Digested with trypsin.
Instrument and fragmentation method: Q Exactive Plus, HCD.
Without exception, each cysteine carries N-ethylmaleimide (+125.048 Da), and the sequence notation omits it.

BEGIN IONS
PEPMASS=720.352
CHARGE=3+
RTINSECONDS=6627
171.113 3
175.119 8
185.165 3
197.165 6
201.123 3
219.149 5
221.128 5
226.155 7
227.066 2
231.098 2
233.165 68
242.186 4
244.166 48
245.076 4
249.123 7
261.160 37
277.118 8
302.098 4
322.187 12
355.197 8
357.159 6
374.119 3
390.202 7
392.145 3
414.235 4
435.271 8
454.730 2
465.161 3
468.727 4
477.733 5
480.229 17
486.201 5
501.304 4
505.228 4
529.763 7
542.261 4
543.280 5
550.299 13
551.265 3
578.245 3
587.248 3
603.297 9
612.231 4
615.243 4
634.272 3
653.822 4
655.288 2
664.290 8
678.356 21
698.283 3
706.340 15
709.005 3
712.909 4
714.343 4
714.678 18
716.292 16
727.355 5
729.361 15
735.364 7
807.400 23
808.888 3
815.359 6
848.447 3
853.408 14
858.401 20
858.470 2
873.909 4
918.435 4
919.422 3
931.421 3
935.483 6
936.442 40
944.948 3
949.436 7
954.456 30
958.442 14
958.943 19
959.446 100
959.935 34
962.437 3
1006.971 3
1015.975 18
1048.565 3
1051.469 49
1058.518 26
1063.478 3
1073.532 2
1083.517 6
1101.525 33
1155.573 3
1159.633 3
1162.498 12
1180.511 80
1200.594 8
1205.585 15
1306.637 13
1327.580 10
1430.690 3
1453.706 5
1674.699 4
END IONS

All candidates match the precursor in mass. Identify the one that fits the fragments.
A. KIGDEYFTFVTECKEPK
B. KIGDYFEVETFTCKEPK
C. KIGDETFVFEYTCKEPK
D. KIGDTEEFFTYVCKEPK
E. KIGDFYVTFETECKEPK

Option A, KIGDEYFTFVTECKEPK. Count the b and y ions that match: 29 for A, 13 for B, 12 for C, 10 for D and 13 for E.

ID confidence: very strong
Peak identities: 244.166 [y2] | 501.304 [y4] | 729.361 [y5] | 858.401 [y6] | 959.446 [y7] | 480.229 [y7++] | 1058.518 [y8] | 529.763 [y8++] | 1205.585 [y9] | 603.297 [y9++] | 1306.637 [y10] | 653.822 [y10++] | 1453.706 [y11] | 727.355 [y11++] | 808.888 [y12++] | 1015.975 [y16++] | 242.186 [b2] | 414.235 [b4] | 543.280 [b5] | 706.340 [b6] | 853.408 [b7] | 954.456 [b8] | 477.733 [b8++] | 1101.525 [b9] | 551.265 [b9++] | 1200.594 [b10] | 1430.690 [b12] | 958.442 [b15++] | 1006.971 [b16++] | 226.155 [y2-H2O] | 355.197 [y3-H2O] | 936.442 [b8-H2O] | 468.727 [b8-H2O++] | 1083.517 [b9-H2O] | 542.261 [b9-H2O++] | 949.436 [b15-H2O++] | 1073.532 [a9] | 714.343 [precursor-H2O+++] | 714.678 [precursor-NH3+++] | 171.113 [internal-IG] | 201.123 [internal-VT] | 221.128 [internal-FT-CO] | 227.066 [internal-DE-H2O] | 231.098 [internal-TE] | 245.076 [internal-DE] | 249.123 [internal-FT] | 302.098 [internal-GDE] | 357.159 [internal-CK] | 465.161 [internal-GDEY] | 486.201 [internal-ECK] | 587.248 [internal-TECK] | 615.243 [internal-ECKE] | 958.943 [b15++ isotope]
Further peaks fit a co-eluting peptide: LFEDEEQDLFR [z=2] - 175.119 [y1] | 261.160 [b2] | 322.187 [y2] | 390.202 [b3] | 435.271 [y3] | 505.228 [b4] | 550.299 [y4] | 634.272 [b5] | 678.356 [y5] | 807.400 [y6] | 1051.469 [y8] | 1180.511 [y9] | 1327.580 [y10]